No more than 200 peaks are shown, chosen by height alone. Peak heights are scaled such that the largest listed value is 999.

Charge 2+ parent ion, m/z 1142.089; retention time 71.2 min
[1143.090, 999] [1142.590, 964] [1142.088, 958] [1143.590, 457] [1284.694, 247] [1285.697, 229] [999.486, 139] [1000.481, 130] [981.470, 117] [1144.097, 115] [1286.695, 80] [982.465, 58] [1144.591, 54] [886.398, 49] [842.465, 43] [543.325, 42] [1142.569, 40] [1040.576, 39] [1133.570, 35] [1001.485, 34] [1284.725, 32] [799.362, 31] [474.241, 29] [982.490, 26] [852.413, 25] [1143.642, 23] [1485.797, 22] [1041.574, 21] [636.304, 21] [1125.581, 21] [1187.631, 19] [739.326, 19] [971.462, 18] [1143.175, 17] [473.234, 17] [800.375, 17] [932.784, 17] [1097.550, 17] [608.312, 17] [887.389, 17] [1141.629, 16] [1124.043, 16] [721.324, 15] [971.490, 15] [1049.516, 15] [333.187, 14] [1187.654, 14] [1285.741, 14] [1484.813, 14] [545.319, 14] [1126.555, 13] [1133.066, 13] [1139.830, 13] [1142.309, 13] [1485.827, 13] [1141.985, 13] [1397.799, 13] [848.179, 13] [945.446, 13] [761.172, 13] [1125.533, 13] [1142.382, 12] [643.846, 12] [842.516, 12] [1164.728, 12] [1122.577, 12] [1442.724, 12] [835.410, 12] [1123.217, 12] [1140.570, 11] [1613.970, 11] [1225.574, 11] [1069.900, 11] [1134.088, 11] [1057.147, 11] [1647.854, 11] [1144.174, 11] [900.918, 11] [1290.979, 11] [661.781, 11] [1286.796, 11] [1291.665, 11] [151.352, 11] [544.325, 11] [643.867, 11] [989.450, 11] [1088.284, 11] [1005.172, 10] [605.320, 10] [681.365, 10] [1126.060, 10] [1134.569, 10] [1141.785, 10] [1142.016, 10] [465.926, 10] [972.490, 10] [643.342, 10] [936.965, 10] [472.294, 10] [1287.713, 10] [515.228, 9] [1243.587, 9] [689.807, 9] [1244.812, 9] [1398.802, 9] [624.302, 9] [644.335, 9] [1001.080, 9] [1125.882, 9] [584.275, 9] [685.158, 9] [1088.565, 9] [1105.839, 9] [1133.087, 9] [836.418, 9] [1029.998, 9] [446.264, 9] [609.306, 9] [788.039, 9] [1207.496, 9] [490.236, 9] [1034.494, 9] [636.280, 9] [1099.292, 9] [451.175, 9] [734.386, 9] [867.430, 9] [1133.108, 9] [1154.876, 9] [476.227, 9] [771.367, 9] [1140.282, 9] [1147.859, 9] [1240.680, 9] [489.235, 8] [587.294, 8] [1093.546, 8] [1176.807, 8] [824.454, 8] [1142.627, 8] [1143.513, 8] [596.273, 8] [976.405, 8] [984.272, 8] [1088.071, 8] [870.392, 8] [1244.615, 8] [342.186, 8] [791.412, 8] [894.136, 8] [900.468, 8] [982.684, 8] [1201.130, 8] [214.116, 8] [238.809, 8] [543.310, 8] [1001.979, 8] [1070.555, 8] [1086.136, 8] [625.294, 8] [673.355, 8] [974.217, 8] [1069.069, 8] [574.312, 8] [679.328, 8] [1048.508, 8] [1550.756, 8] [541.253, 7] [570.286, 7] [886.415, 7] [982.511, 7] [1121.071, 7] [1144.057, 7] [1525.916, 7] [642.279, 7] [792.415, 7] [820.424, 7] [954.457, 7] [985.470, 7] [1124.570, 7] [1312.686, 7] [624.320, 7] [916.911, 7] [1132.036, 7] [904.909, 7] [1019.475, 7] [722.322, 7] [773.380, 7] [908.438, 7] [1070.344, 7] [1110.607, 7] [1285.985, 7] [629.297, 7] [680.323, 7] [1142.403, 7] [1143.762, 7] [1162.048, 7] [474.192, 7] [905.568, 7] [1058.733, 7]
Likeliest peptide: FPLDYYSIPFPTPTTPLTGR
Confidence in the match: 98%
Modified residues: none
Molecular formula: C110H159N23O30
Measured neutral mass: 2282.163 Da
Order not fixed by the main ion series: F1-D4, P11-T12, P13-T15, T18-R20
Ion assignments:
* 333.187 = y_3+
* 446.264 = y_4+
* 473.234 = b_4+
* 489.235 = internal-PLDY
* 543.325 = y_5+
* 544.325 = y_5+ isotope
* 636.304 = b_5+
* 734.386 = y_14-NH3++
* 739.326 = internal-PLDYYS
* 771.367 = a_6+
* 799.362 = b_6+
* 824.454 = y_15++
* 842.465 = y_8+
* 886.398 = b_7+
* 971.490 = a_8+
* 972.490 = a_8+ isotope
* 981.470 = b_8-H2O+
* 982.465 = b_8-H2O+ isotope
* 999.486 = b_8+
* 1040.576 = y_10+
* 1041.574 = y_10+ isotope
* 1133.087 = parent-H2O++
* 1133.570 = parent-NH3++
* 1142.088 = parent++
* 1187.631 = y_11+
* 1225.574 = b_10-H2O+
* 1243.587 = b_10+
* 1284.694 = y_12+
* 1285.697 = y_12+ isotope
* 1286.695 = y_12+ 2nd isotope
* 1397.799 = y_13+
* 1398.802 = y_13+ isotope
* 1484.813 = y_14+
* 1485.827 = y_14+ isotope
* 1647.854 = y_15+

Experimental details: The sample was sourced from Homo sapiens. Sample conditions: strain: FreeStyle 293-F; material: cells; treatment: biotinylated GCGR agonist; dose: 1 µM; time: 10 min. Digestion: trypsin.